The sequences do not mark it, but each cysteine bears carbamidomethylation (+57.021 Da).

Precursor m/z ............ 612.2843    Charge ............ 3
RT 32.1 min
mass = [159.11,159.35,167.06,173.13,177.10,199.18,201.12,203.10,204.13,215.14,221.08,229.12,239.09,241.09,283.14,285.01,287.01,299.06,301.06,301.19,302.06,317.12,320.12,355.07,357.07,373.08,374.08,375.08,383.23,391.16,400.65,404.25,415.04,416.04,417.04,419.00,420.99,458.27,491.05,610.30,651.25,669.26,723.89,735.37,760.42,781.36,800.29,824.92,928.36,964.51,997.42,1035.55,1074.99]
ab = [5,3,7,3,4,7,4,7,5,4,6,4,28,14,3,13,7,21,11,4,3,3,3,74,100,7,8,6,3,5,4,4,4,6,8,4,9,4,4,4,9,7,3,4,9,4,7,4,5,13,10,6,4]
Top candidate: HGDNGSTMAGFDIQSIGK
Confidence in the match: almost certain, 99%
Modified residues: none
Theoretical neutral mass: 1833.8316 Da
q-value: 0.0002
Measured neutral mass: 1833.831 Da
Residues the ladder does not order: H1-G5, S6-T7, D12-Q14, G17-K18
Peak labels: 204.13 y2+ | 159.11 y3++ | 404.25 y4+ | 760.42 y7+ | 964.51 y9+ | 1035.55 y10+ | 241.09 b5++ | 669.26 b7+ | 800.29 b8+ | 400.65 b8++ | 928.36 b10+ | 651.25 b7-H2O+

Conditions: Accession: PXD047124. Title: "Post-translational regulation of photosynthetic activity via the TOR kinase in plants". The sample was sourced from Nicotiana benthamiana. Proteins were cut into peptides with trypsin. Instrument: Q Exactive; fragmentation: HCD.